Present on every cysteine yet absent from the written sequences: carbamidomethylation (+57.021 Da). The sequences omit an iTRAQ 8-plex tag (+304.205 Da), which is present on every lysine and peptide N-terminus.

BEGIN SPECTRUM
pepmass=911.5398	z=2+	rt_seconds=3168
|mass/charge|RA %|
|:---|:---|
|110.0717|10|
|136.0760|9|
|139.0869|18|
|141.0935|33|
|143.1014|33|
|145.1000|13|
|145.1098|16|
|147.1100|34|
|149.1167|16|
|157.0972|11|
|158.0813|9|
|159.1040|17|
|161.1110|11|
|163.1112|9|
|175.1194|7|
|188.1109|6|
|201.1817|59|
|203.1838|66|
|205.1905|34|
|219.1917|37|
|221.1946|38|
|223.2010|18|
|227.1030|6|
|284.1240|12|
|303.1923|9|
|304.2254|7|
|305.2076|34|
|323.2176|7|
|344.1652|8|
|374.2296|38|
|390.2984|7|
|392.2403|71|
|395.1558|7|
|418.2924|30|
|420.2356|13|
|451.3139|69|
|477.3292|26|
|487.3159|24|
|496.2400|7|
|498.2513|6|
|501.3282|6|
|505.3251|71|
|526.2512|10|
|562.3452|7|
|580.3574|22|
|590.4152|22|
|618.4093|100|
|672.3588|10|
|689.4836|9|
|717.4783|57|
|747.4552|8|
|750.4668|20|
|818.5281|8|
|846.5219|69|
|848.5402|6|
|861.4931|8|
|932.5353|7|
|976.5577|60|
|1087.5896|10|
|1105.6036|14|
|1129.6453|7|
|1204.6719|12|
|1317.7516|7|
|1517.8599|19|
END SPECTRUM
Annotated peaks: 451.3139 is y1+; 580.3574 is y2+; 750.4668 is y4+; 976.5577 is y6+; 1105.6036 is y7+; 1204.6719 is y8+; 1317.7516 is y9+; 392.2403 is b1+; 505.3251 is b2+; 618.4093 is b3+; 717.4783 is b4+; 846.5219 is b5+; 1129.6453 is b8+; 562.3452 is y2-H2O+; 861.4931 is y5-H2O+; 1087.5896 is y7-H2O+; 487.3159 is b2-H2O+; 477.3292 is a2+; 590.4152 is a3+; 689.4836 is a4+; 818.5281 is a5+; 227.1030 is int EP; 284.1240 is int PEG; 526.2512 is int PEGLE
Match: SLLVEPEGLEK
P(correct): 0.99
Alternative assignments: n/a
PTMs: only the fixed ones | Precursor mass error: -3.2 ppm | Share of listed intensity explained: 50% | Cleavages seen: 9 of 10 | Observed mass: 1821.065 Da | Residues whose order the peaks leave open: P6-E7

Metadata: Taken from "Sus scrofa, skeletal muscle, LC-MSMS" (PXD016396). Organism(s): Sus scrofa domesticus. Experimental condition: run type: fraction series; strain: Duroc x Landrace x Large White crossbred; material: longissimus dorsi skeletal muscle; multiplexed diets: control (1.31% lysine), lysine deficiency (0.83% lysine), lysine rescue, pooled reference; fraction: 10. The digesting enzyme was trypsin. How were the spectra acquired? On Orbitrap Fusion, using HCD.